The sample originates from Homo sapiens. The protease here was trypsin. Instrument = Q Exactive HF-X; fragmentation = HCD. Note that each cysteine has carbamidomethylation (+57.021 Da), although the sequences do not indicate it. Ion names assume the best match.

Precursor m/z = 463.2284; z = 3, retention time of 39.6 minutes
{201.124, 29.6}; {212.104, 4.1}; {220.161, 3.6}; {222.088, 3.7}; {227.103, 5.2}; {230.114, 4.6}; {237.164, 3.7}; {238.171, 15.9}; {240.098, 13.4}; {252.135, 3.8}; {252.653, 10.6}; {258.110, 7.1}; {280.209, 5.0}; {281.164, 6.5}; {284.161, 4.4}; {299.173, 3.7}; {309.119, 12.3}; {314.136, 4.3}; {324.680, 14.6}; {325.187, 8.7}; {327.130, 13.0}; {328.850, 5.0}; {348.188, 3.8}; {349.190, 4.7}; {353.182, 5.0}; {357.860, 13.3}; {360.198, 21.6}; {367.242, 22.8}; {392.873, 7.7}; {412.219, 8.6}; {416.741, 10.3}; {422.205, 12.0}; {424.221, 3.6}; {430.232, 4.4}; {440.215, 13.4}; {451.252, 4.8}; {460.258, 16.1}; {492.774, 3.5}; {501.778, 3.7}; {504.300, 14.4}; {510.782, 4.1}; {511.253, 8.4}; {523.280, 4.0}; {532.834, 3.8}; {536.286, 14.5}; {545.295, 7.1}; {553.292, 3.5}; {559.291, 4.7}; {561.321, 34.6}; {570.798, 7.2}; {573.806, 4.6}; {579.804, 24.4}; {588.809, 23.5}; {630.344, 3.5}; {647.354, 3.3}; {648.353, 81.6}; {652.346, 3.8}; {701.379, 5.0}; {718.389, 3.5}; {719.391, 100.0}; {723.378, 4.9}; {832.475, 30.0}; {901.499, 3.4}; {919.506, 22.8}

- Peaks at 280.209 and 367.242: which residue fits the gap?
  Observed 87.033, residue mass 87.032, matched to serine (S).

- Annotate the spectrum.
  y2 +VR[Label:13C(6)] (280.209), y3 +S (367.242), y4 +H (504.300), y4^2 (252.653), y5 +G (561.321), y5^2 (281.164), y6 +S (648.353), y6^2 (324.680), y7 +A (719.391), y7^2 (360.198), y8 +L (832.475), y8^2 (416.741), y9 +S (919.506), y9^2 (460.258), y10^2 +T (510.782), b2 +LS (201.124), y6-H2O (630.344), y7-H2O (701.379), y9-H2O (901.499), y9-H2O^2 (451.252), y10-H2O^2 (501.778), y11-H3PO4^2 (545.295), y12-H3PO4^2 (588.809)

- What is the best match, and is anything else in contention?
  LSS[Phospho]TSLASGHSVR[Label:13C(6)]
Posterior probability: 90%

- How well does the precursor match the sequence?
  Computed m/z 463.2273, giving +2.4 ppm error.

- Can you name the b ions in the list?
  b2.